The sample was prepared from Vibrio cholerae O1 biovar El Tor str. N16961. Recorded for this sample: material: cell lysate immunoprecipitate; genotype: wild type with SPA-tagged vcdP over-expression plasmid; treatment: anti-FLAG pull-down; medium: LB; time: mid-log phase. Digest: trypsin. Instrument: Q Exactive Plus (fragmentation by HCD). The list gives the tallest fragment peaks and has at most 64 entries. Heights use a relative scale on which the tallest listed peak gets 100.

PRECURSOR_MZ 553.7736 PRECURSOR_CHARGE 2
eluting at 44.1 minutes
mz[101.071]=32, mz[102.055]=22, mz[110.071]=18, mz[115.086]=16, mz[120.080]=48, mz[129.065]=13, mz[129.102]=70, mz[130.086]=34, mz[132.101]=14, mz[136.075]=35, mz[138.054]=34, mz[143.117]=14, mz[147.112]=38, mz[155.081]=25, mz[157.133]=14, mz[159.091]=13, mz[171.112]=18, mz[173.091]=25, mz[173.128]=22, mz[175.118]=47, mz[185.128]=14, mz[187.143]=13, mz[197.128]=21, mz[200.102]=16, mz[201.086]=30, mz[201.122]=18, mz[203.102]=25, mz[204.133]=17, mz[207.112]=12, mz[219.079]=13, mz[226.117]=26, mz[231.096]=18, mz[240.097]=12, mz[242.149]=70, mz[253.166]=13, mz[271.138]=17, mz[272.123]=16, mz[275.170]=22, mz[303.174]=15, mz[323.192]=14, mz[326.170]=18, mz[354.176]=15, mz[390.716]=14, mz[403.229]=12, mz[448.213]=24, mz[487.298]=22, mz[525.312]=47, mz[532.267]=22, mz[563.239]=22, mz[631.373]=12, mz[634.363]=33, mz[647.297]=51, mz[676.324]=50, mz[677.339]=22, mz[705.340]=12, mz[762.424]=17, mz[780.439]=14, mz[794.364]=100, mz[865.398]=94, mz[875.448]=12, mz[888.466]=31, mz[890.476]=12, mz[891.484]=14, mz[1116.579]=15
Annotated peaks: 147.112 is y1; 204.133 is y2; 275.170 is y3; 403.229 is y4; 532.267 is y5; 647.297 is y6; 794.364 is y7; 865.398 is y8; 129.065 is b2; 242.149 is b3; 129.102 is y1-H2O; 130.086 is y1-NH3; 101.071 is a2; 102.055 is imm(E); 120.080 is imm(F)
Putative IDs:
- AGLAFDEQAGK | 90%
PTMs: none | Monoisotopic mass: 1105.5404 Da | Intensity explained: 39% | Bond coverage: 9 of 10 | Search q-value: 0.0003 | Protein: Long-chain fatty acid transport protein (VC_A0862, Q9KL84) | Observed mass: 1105.533 Da | Residues the ladder does not order: A1-G2